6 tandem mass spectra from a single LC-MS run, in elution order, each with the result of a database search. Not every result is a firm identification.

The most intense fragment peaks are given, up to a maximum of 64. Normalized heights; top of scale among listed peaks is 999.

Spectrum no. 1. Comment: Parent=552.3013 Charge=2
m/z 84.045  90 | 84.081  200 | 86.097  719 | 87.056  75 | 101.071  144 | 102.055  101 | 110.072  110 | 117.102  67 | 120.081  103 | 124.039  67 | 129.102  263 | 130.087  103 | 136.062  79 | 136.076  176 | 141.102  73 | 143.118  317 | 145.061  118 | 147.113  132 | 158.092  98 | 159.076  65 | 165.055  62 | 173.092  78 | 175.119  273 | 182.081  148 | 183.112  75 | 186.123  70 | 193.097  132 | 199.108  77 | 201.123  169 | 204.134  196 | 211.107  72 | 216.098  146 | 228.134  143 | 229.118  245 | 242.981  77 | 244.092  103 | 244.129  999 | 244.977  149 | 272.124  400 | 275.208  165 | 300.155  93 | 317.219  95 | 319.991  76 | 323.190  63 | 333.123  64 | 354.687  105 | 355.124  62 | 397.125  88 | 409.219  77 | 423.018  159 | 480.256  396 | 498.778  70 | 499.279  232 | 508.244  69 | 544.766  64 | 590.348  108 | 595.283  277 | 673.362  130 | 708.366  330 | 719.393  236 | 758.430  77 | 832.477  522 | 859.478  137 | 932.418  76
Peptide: (cam)-DVIEVTDKK
Posterior probability: 45%
Lower-ranked matches: D(cam)VIEVTDKK (25%)
Same sequence; the site is what is uncertain.
Peaks accounted for (top candidate):
m/z 84.045  90 (immonium E-H2O) | 84.081  200 (immonium K-NH3) | 86.097  719 (immonium L/I) | 87.056  75 (?) | 101.071  144 (?) | 102.055  101 (immonium E) | 110.072  110 (?) | 117.102  67 (?) | 120.081  103 (?) | 124.039  67 (?) | 129.102  263 (y1-H2O+) | 130.087  103 (y1-NH3+) | 136.062  79 (?) | 136.076  176 (?) | 141.102  73 (?) | 143.118  317 (?) | 145.061  118 (a1+) | 147.113  132 (y1+) | 158.092  98 (?) | 159.076  65 (?) | 165.055  62 (?) | 173.092  78 (?) | 175.119  273 (?) | 182.081  148 (?) | 183.112  75 (?) | 186.123  70 (?) | 193.097  132 (?) | 199.108  77 (?) | 201.123  169 (?) | 204.134  196 (?) | 211.107  72 (?) | 216.098  146 (?) | 228.134  143 (?) | 229.118  245 (?) | 242.981  77 (?) | 244.092  103 (?) | 244.129  999 (a2+) | 244.977  149 (?) | 272.124  400 (b2+) | 275.208  165 (y2+) | 300.155  93 (?) | 317.219  95 (?) | 319.991  76 (?) | 323.190  63 (?) | 333.123  64 (?) | 354.687  105 (?) | 355.124  62 (?) | 397.125  88 (?) | 409.219  77 (?) | 423.018  159 (?) | 480.256  396 (?) | 498.778  70 (?) | 499.279  232 (?) | 508.244  69 (?) | 544.766  64 (?) | 590.348  108 (y5+) | 595.283  277 (?) | 673.362  130 (?) | 708.366  330 (?) | 719.393  236 (y6+) | 758.430  77 (?) | 832.477  522 (y7+) | 859.478  137 (?) | 932.418  76 (?)

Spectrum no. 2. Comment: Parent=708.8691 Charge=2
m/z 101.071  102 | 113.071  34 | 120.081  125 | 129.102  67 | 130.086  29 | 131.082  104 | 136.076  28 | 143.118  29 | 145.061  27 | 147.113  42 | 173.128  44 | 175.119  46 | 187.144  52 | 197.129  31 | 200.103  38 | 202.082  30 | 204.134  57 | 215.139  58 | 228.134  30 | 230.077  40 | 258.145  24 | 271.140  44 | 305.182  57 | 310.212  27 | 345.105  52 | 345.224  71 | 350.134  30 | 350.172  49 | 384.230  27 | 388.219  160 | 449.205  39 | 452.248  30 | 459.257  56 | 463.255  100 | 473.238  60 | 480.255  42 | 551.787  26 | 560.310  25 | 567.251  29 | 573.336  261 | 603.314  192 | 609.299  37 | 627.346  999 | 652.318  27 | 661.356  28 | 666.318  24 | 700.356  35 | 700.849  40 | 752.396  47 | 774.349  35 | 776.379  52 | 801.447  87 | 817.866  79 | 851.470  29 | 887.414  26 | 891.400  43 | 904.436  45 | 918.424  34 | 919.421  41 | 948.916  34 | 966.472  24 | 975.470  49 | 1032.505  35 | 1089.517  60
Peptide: no reliable match

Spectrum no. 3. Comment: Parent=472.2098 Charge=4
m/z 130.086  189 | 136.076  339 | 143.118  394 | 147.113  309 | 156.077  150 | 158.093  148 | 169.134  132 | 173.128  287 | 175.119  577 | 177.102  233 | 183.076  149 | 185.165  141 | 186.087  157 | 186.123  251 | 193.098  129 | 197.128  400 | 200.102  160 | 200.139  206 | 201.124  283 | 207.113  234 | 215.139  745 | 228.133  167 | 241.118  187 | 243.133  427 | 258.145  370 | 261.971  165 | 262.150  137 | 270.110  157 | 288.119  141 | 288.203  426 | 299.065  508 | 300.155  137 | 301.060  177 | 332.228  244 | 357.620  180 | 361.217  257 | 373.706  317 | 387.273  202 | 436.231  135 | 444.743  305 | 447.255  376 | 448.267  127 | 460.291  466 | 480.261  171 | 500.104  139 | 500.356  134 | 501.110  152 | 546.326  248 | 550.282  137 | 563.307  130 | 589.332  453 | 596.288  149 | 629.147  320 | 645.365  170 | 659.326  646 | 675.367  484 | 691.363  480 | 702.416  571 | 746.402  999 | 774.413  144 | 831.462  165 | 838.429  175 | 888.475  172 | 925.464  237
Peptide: M(ox)AIDEINAAGGVEVDGKK, carrying an iron(III) ion in place of three protons (+52.911 Da) at an undetermined site
Posterior probability: 90%
Peaks accounted for:
m/z 130.086  189 (y1-NH3+) | 136.076  339 (?) | 143.118  394 (?) | 147.113  309 (y1+) | 156.077  150 (?) | 158.093  148 (?) | 169.134  132 (?) | 173.128  287 (?) | 175.119  577 (?) | 177.102  233 (?) | 183.076  149 (?) | 185.165  141 (?) | 186.087  157 (?) | 186.123  251 (?) | 193.098  129 (?) | 197.128  400 (?) | 200.102  160 (?) | 200.139  206 (?) | 201.124  283 (?) | 207.113  234 (?) | 215.139  745 (?) | 228.133  167 (?) | 241.118  187 (?) | 243.133  427 (?) | 258.145  370 (?) | 261.971  165 (?) | 262.150  137 (?) | 270.110  157 (?) | 288.119  141 (?) | 288.203  426 (?) | 299.065  508 (?) | 300.155  137 (?) | 301.060  177 (?) | 332.228  244 (y3+) | 357.620  180 (?) | 361.217  257 (?) | 373.706  317 (?) | 387.273  202 (?) | 436.231  135 (y9-NH3++) | 444.743  305 (y9++) | 447.255  376 (y4+) | 448.267  127 (?) | 460.291  466 (?) | 480.261  171 (y10++) | 500.104  139 (b4+) | 500.356  134 (?) | 501.110  152 (?) | 546.326  248 (y5+) | 550.282  137 (?) | 563.307  130 (?) | 589.332  453 (?) | 596.288  149 (?) | 629.147  320 (b5+) | 645.365  170 (?) | 659.326  646 (?) | 675.367  484 (y6+) | 691.363  480 (?) | 702.416  571 (?) | 746.402  999 (?) | 774.413  144 (?) | 831.462  165 (y8+) | 838.429  175 (?) | 888.475  172 (y9+) | 925.464  237 (?)

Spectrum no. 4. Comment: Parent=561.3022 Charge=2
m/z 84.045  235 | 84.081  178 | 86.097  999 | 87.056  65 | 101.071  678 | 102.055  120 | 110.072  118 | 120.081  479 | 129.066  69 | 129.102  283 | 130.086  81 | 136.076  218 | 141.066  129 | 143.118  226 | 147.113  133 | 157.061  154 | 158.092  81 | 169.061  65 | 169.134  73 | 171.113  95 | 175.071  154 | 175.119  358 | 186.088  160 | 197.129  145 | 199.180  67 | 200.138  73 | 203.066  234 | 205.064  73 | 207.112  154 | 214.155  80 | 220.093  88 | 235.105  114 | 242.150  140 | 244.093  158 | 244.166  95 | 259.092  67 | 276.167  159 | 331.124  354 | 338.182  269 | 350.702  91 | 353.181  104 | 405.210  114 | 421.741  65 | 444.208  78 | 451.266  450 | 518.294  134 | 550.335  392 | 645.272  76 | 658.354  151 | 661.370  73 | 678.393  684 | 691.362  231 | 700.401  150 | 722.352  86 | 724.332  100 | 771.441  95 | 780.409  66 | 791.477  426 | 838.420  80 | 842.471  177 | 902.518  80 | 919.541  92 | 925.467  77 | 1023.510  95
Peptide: SDQLQVIYR
Posterior probability: 99%
Mods: none; Cleavages seen: 7 of 8; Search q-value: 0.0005; Stretches of unproven order: S1-D2
Peaks accounted for:
m/z 84.045  235 (immonium Q-NH3) | 84.081  178 (?) | 86.097  999 (immonium L/I) | 87.056  65 (?) | 101.071  678 (immonium Q) | 102.055  120 (?) | 110.072  118 (?) | 120.081  479 (?) | 129.066  69 (?) | 129.102  283 (?) | 130.086  81 (?) | 136.076  218 (immonium Y) | 141.066  129 (?) | 143.118  226 (?) | 147.113  133 (?) | 157.061  154 (?) | 158.092  81 (y1-NH3+) | 169.061  65 (?) | 169.134  73 (?) | 171.113  95 (?) | 175.071  154 (a2+) | 175.119  358 (y1+) | 186.088  160 (?) | 197.129  145 (?) | 199.180  67 (?) | 200.138  73 (?) | 203.066  234 (b2+) | 205.064  73 (?) | 207.112  154 (?) | 214.155  80 (QL-CO internal) | 220.093  88 (?) | 235.105  114 (?) | 242.150  140 (QL internal) | 244.093  158 (DQ internal) | 244.166  95 (?) | 259.092  67 (?) | 276.167  159 (?) | 331.124  354 (b3+) | 338.182  269 (y2+) | 350.702  91 (?) | 353.181  104 (?) | 405.210  114 (?) | 421.741  65 (?) | 444.208  78 (b4+) | 451.266  450 (y3+) | 518.294  134 (?) | 550.335  392 (y4+) | 645.272  76 (?) | 658.354  151 (?) | 661.370  73 (y5-NH3+) | 678.393  684 (y5+) | 691.362  231 (?) | 700.401  150 (?) | 722.352  86 (?) | 724.332  100 (?) | 771.441  95 (?) | 780.409  66 (?) | 791.477  426 (y6+) | 838.420  80 (?) | 842.471  177 (?) | 902.518  80 (y7-NH3+) | 919.541  92 (y7+) | 925.467  77 (?) | 1023.510  95 (?)

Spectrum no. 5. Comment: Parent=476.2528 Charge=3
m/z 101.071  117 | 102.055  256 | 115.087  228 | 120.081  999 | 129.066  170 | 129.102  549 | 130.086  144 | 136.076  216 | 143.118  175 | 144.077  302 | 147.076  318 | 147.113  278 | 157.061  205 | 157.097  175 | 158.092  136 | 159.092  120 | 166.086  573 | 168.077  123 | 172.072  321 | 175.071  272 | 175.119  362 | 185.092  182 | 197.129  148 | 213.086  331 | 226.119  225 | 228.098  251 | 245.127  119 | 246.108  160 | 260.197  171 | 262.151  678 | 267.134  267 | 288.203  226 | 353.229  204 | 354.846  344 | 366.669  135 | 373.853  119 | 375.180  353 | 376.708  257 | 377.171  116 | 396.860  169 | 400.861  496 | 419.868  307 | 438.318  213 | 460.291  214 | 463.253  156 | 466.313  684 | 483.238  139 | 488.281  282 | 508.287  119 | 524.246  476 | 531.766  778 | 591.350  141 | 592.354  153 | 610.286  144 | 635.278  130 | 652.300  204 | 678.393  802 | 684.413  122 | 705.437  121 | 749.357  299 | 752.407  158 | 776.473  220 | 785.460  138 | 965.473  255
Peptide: RPVLPDPQFN(deam)SR
Posterior probability: 99%
Mods: deamidation on N10; Cleavages seen: 7 of 11; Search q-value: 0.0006; Stretches of unproven order: R1-V3, P5-D6, F9-N10
Peaks accounted for:
m/z 101.071  117 (immonium Q) | 102.055  256 (?) | 115.087  228 (?) | 120.081  999 (immonium F) | 129.066  170 (?) | 129.102  549 (?) | 130.086  144 (?) | 136.076  216 (?) | 143.118  175 (?) | 144.077  302 (?) | 147.076  318 (?) | 147.113  278 (?) | 157.061  205 (?) | 157.097  175 (?) | 158.092  136 (y1-NH3+) | 159.092  120 (?) | 166.086  573 (?) | 168.077  123 (?) | 172.072  321 (?) | 175.071  272 (?) | 175.119  362 (y1+) | 185.092  182 (?) | 197.129  148 (?) | 213.086  331 (?) | 226.119  225 (?) | 228.098  251 (?) | 245.127  119 (y2-NH3+) | 246.108  160 (?) | 260.197  171 (?) | 262.151  678 (y2+) | 267.134  267 (?) | 288.203  226 (?) | 353.229  204 (b3+) | 354.846  344 (?) | 366.669  135 (y6-NH3++) | 373.853  119 (?) | 375.180  353 (y6++) | 376.708  257 (?) | 377.171  116 (?) | 396.860  169 (?) | 400.861  496 (?) | 419.868  307 (?) | 438.318  213 (a4+) | 460.291  214 (?) | 463.253  156 (?) | 466.313  684 (b4+) | 483.238  139 (?) | 488.281  282 (?) | 508.287  119 (?) | 524.246  476 (y4+) | 531.766  778 (?) | 591.350  141 (?) | 592.354  153 (?) | 610.286  144 (?) | 635.278  130 (y5-NH3+) | 652.300  204 (y5+) | 678.393  802 (b6+) | 684.413  122 (?) | 705.437  121 (?) | 749.357  299 (y6+) | 752.407  158 (?) | 776.473  220 (?) | 785.460  138 (?) | 965.473  255 (?)

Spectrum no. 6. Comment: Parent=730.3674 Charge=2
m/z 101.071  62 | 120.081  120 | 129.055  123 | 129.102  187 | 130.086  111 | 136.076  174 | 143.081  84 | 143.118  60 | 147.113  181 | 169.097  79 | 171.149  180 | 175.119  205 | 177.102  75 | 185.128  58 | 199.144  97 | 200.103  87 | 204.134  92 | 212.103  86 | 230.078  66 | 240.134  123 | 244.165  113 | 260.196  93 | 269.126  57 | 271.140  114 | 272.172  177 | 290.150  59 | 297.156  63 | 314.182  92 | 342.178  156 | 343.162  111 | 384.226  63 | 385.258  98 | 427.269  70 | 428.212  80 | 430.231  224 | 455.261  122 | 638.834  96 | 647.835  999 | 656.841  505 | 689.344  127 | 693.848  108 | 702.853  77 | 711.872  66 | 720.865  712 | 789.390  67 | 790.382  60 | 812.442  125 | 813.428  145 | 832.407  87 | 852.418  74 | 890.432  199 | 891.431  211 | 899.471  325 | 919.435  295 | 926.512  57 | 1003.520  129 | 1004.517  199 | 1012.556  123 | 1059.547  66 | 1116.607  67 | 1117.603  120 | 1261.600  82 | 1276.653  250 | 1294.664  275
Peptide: VVDNISN(deam)DINDLK
Posterior probability: 50%
Lower-ranked matches: VVDNISNDIN(deam)DLK (35%)
Same sequence; the site is what is uncertain.
Peaks accounted for (top candidate):
m/z 101.071  62 (?) | 120.081  120 (?) | 129.055  123 (?) | 129.102  187 (y1-H2O+) | 130.086  111 (y1-NH3+) | 136.076  174 (?) | 143.081  84 (?) | 143.118  60 (?) | 147.113  181 (y1+) | 169.097  79 (?) | 171.149  180 (a2+) | 175.119  205 (?) | 177.102  75 (?) | 185.128  58 (?) | 199.144  97 (b2+) | 200.103  87 (?) | 204.134  92 (?) | 212.103  86 (?) | 230.078  66 (?) | 240.134  123 (?) | 244.165  113 (?) | 260.196  93 (y2+) | 269.126  57 (?) | 271.140  114 (?) | 272.172  177 (?) | 290.150  59 (?) | 297.156  63 (?) | 314.182  92 (?) | 342.178  156 (?) | 343.162  111 (?) | 384.226  63 (?) | 385.258  98 (?) | 427.269  70 (?) | 428.212  80 (b4+) | 430.231  224 (?) | 455.261  122 (?) | 638.834  96 (?) | 647.835  999 (?) | 656.841  505 (?) | 689.344  127 (?) | 693.848  108 (?) | 702.853  77 (?) | 711.872  66 (?) | 720.865  712 (?) | 789.390  67 (?) | 790.382  60 (?) | 812.442  125 (?) | 813.428  145 (?) | 832.407  87 (y7+) | 852.418  74 (?) | 890.432  199 (?) | 891.431  211 (?) | 899.471  325 (?) | 919.435  295 (y8+) | 926.512  57 (?) | 1003.520  129 (?) | 1004.517  199 (?) | 1012.556  123 (?) | 1059.547  66 (?) | 1116.607  67 (?) | 1117.603  120 (?) | 1261.600  82 (y11+) | 1276.653  250 (?) | 1294.664  275 (?)

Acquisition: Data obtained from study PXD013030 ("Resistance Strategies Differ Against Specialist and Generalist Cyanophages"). The sample: organism: Synechococcus; treatment: cyanophage infection. Enzymatic digestion was performed using trypsin. Mass spectrometer: Q Exactive. Fragmentation method: HCD.